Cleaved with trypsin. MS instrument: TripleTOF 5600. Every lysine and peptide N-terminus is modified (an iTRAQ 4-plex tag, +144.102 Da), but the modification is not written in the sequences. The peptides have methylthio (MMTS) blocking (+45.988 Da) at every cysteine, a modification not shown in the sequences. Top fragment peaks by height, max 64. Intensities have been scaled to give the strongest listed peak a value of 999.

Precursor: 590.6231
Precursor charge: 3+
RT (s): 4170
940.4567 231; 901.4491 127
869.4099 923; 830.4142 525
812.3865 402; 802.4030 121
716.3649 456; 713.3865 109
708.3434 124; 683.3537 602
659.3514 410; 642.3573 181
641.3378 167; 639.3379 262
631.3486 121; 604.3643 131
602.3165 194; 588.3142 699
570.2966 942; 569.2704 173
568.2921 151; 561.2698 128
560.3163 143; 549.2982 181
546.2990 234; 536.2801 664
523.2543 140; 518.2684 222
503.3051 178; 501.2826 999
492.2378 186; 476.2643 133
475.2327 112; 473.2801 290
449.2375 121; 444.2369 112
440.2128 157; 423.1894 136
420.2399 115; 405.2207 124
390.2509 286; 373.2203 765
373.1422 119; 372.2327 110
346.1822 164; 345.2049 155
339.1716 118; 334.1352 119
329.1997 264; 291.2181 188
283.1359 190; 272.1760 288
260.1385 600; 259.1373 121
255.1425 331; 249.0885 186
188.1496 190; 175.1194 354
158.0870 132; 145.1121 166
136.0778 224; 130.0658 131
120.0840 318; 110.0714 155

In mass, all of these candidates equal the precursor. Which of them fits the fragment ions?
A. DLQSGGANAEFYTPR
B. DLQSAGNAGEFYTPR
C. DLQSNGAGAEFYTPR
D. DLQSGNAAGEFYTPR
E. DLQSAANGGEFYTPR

Which one? B, DLQSAGNAGEFYTPR. In terms of matched b and y ions, the counts are 9 for A, 15 for B, 11 for C, 13 for D and 12 for E.

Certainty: 0.99
Assigned peaks:
136.0778 → imm Y
175.1194 → y1
255.1425 → y2-NH3
260.1385 → b1
272.1760 → y2
373.2203 → b2
473.2801 → a3
501.2826 → b3
518.2684 → y4-H2O
536.2801 → y4
560.3163 → a4
570.2966 → b4-H2O
588.3142 → b4
641.3378 → b5-H2O
659.3514 → b5
683.3537 → y5
716.3649 → b6
812.3865 → y6
830.4142 → b7
869.4099 → y7
901.4491 → b8
940.4567 → y8